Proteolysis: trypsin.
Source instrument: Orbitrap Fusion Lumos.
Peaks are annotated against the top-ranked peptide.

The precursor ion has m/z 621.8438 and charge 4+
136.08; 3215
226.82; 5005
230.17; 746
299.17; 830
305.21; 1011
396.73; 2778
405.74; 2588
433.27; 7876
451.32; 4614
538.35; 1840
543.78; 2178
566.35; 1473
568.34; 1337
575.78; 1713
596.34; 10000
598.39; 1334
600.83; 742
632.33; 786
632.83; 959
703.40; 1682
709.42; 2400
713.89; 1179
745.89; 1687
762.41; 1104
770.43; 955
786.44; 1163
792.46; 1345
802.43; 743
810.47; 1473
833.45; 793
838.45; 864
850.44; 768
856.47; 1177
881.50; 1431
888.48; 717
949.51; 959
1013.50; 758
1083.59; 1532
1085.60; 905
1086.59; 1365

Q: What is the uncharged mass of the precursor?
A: M = (m/z − 1.00728) × 4 = 2483.346 Da.

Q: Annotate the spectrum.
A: {"Imm-Y": 136.08, "internal ALN": 299.17, "tag ion": 305.21, "b1": 433.27, "y1": 451.32, "y6-64^2": 543.78, "y2": 566.35, "a2": 568.34, "y6^2": 575.78, "b2": 596.34, "y7^2": 632.33, "y7^2 13C": 632.83, "y3": 703.40, "b3": 709.42, "y9-64^2": 713.89, "y9^2": 745.89, "y10-64^2": 770.43, "y4-64": 786.44, "b4-18": 792.46, "y10^2": 802.43, "b4": 810.47, "y4": 850.44, "y12-64^2": 856.47, "b5": 881.50, "y12^2": 888.48, "y5-64": 949.51, "y5": 1013.50}

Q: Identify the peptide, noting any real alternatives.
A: (tmtpro)-QYITALNIIHYM(ox)HDK(tmtpro) (prob. 0.99)

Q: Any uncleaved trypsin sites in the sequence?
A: No site was missed.